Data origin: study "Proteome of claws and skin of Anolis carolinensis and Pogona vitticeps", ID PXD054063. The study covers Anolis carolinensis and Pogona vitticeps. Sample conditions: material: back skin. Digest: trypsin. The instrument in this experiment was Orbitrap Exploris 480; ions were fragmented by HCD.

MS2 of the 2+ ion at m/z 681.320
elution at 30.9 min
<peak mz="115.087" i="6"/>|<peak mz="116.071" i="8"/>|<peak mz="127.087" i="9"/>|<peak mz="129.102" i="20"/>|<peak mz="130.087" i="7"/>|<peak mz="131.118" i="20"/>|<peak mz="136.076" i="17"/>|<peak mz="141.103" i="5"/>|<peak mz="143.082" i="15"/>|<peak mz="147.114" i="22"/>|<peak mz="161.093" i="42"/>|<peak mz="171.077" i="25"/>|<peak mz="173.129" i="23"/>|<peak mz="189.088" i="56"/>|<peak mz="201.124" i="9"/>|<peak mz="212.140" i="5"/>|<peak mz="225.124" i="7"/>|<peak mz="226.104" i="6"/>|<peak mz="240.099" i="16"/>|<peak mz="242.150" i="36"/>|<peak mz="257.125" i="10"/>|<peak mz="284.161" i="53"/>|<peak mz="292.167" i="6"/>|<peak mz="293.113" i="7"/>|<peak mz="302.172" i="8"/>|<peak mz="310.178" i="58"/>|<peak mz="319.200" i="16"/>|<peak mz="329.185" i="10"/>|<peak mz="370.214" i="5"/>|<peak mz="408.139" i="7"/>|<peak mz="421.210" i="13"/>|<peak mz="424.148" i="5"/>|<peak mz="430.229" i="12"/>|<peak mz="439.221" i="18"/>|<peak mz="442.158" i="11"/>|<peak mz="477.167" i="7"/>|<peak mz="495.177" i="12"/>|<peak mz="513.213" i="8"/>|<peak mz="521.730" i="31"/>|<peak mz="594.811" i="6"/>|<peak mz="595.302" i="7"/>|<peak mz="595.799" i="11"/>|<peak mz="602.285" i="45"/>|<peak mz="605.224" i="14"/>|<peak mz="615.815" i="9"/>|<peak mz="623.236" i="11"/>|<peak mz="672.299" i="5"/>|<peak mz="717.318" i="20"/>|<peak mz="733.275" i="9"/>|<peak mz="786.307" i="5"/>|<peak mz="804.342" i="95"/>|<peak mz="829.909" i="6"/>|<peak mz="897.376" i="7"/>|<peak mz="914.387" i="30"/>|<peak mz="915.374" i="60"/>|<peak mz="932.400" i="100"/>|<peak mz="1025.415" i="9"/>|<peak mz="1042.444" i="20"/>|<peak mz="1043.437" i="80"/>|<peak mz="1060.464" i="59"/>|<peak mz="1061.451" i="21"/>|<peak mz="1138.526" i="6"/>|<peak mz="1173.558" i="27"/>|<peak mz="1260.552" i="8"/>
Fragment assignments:
y(1)	147.11
y(2)	310.18
y(3)	439.22
y(4)	602.29
y(5)	717.32
y(6)	804.34
y(7)	932.40
y(8)	1060.46
y(9)	1173.56
b(2)	189.09
b(3)	302.17
b(4)	430.23
y(1)-H2O	129.10
y(1)-NH3	130.09
y(2)-H2O	292.17
y(3)-H2O	421.21
y(7)-H2O	914.39
y(7)-NH3	915.37
y(8)-H2O	1042.44
y(8)-NH3	1043.44
y(8)-H2O++	521.73
b(2)-H2O	171.08
b(3)-H2O	284.16
a(2)	161.09
int. SL-CO	173.13
int. SL	201.12
int. LQ	242.15
int. QQ	257.13
int. YE	293.11
int. SLQ	329.19
int. DYE	408.14
int. SDYE	495.18
immonium Y	136.08
Candidate: TSLQQSDYEYK - 99%
Molecular formula: C59H88N14O23; Bonds covered: 9 of 10; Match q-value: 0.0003; Organism: Pogona vitticeps; Stretches of unproven order: T1-S2